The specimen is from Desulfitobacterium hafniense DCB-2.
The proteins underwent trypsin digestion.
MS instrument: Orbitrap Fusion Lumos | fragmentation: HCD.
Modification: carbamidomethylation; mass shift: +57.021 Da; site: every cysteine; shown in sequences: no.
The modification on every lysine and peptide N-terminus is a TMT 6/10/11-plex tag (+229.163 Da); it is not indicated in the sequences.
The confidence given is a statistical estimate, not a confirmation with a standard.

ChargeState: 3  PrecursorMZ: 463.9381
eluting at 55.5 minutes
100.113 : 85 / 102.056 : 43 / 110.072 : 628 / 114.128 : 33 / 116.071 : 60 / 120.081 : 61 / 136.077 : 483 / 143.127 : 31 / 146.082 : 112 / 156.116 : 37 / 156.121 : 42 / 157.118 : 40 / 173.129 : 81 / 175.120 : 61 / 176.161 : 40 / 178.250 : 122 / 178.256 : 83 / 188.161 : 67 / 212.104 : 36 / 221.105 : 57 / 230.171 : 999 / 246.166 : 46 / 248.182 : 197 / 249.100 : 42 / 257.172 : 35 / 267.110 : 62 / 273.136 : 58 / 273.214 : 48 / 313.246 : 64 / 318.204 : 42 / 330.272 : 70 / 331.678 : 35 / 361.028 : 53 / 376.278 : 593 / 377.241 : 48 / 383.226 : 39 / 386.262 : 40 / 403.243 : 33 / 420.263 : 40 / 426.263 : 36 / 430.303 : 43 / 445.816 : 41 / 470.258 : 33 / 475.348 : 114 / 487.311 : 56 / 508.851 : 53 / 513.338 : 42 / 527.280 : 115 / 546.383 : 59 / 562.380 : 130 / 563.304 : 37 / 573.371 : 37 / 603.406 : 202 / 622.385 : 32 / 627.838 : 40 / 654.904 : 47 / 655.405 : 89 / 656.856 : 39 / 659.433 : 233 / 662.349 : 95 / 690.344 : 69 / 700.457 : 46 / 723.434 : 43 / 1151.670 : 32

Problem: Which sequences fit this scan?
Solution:
1. H[Oxidation]SGYPGGLK - 90%

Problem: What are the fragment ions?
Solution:
- 110.072: imm(H)
- 136.077: imm(Y)
- 212.104: int PGG
- 230.171: tag ion
- 376.278: y1
- 383.226: b1
- 470.258: b2
- 527.280: b3
- 546.383: y3
- 603.406: y4
- 662.349: a4
- 690.344: b4
- 700.457: y5

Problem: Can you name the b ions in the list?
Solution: b1, b2, b3 and b4.